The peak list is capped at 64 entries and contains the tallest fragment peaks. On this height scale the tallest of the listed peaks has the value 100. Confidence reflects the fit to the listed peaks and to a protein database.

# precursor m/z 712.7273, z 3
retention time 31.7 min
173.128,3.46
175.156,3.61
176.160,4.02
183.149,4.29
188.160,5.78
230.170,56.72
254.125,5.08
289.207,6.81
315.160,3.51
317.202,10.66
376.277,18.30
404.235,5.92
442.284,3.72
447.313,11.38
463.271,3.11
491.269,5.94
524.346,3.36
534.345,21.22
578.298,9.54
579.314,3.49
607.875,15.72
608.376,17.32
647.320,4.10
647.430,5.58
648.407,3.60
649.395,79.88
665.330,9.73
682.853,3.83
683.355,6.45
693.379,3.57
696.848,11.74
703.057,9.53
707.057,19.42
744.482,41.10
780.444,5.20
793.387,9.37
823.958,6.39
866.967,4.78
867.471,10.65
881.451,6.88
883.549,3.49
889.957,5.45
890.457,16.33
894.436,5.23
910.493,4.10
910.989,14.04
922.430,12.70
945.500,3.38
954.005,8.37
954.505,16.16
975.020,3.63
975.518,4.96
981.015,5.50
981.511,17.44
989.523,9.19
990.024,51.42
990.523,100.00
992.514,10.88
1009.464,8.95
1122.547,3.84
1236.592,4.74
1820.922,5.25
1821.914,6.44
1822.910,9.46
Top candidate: (tmt)-SSSSSQESLNRPLSAK(tmt)
Chance of being right: 99%
PTMs: a TMT 6/10/11-plex tag on the N-terminus and a TMT 6/10/11-plex tag on K16 | Calculated mass: 2135.1588 Da | Precursor error: +0.6 ppm | Share of listed intensity explained: 42% | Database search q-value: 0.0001 | Precursor neutral mass: 2135.160 Da | Order not fixed by the main ion series: none
Fragment ions: 230.170 (intact tag); 744.482 (y5); 534.345 (y3); 707.057 (p-NH3+++); 376.277 (y1); 608.376 (y9++ 13C); 607.875 (y9++); 922.430 (b7); 696.848 (b11++); 447.313 (y2); 317.202 (b1); 665.330 (b5); 578.298 (b4); 793.387 (b6); 1009.464 (b8); 289.207 (a1); 491.269 (b3); 404.235 (b2); 647.430 (y4); 894.436 (a7); 866.967 (y14++); 1236.592 (b10); 647.320 (b5-H2O); 910.493 (y15++); 1122.547 (b9); 442.284 (y6-NH3++); 883.549 (y6-NH3); 463.271 (a3)

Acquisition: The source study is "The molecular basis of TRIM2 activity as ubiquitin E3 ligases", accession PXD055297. Species listed for the study: Homo sapiens and Mus musculus. Conditions of this sample: method: TMT isobaric labelling, high pH reversed-phase fractionation, nanoLC-MS/MS DDA; fraction: fraction 11. The proteins underwent trypsin digestion. Note that fragmentation was by HCD.